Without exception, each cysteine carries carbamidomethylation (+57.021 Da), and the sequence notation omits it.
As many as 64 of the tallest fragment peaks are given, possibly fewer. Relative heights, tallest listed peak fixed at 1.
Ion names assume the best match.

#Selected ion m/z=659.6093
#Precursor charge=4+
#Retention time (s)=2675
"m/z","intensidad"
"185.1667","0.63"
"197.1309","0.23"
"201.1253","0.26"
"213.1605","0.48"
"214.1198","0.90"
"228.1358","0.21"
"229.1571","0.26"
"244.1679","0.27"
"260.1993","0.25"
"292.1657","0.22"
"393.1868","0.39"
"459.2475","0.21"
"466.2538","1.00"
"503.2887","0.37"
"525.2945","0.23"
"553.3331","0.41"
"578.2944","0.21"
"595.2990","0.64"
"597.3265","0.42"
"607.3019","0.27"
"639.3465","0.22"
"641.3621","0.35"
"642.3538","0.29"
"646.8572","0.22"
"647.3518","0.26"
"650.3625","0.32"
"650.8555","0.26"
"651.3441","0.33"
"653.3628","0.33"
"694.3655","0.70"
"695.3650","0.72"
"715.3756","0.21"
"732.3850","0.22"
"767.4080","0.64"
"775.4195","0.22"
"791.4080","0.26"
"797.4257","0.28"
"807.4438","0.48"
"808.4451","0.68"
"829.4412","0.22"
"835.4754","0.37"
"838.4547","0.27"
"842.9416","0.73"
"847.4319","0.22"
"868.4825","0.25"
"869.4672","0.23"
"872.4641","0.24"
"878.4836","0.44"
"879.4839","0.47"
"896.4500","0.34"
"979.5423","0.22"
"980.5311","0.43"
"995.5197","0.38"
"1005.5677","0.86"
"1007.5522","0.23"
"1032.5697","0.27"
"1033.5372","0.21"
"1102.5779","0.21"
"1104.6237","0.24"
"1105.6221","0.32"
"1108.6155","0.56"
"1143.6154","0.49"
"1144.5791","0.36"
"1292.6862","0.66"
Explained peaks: 260.20 is y2, 1292.69 is y11, 646.86 is y11++, 715.38 is y12++, 525.29 is b5, 653.36 is b6, 767.41 is b7, 1105.62 is b11, 842.94 is b16++, 459.25 is y4-NH3, 869.47 is y16-H2O++
Best match: KPADLQNLAPGTHPPFITFNSEVK[Methyl] - 20%; KPADLQNLAPGTHPPFITFNSE[Methyl]VK - 15%; anything else - 65%
Positional isomers that this scan does not fully resolve.

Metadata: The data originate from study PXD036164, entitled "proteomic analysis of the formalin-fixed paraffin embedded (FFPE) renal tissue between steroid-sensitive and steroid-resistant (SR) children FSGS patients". Derived from Homo sapiens. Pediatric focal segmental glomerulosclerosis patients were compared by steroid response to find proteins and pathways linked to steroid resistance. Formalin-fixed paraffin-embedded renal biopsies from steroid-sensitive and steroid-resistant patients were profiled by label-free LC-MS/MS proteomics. Experimental condition: material: kidney biopsy, formalin-fixed paraffin-embedded; clinical group: focal segmental glomerulosclerosis (children). Cleavage enzyme: trypsin. Spectra from Q Exactive HF, fragmentation method HCD.